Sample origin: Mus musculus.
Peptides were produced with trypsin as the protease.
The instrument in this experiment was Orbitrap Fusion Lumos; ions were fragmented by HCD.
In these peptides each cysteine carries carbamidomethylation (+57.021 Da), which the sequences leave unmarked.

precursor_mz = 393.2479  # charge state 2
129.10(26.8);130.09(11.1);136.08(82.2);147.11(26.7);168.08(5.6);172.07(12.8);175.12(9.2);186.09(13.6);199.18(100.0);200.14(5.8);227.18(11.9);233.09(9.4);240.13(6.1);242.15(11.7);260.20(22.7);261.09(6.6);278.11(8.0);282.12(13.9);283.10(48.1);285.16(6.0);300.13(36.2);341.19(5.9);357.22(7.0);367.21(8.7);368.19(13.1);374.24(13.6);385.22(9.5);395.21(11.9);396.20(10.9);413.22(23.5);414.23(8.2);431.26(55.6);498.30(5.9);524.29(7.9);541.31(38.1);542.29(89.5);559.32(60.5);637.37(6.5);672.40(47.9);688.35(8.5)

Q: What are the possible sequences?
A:
- LLQGNLK (firm, 99%)

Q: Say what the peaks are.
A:
- y1, 147.11
- y2, 260.20
- y3, 374.24
- y4, 431.26
- y5, 559.32
- y6, 672.40
- b2, 227.18
- y1-H2O, 129.10
- y1-NH3, 130.09
- y3-NH3, 357.22
- y4-NH3, 414.23
- y5-NH3, 542.29
- a2, 199.18
- internal GN, 172.07
- internal QG, 186.09
- internal LQ, 242.15
- internal GNL, 285.16
- internal QGN, 300.13
- internal LQGN, 413.22

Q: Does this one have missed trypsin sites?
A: None were missed.

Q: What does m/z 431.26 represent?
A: The annotation at m/z 431.26 is y4, which stands for the last 4 residues (GNLK), charge 1+.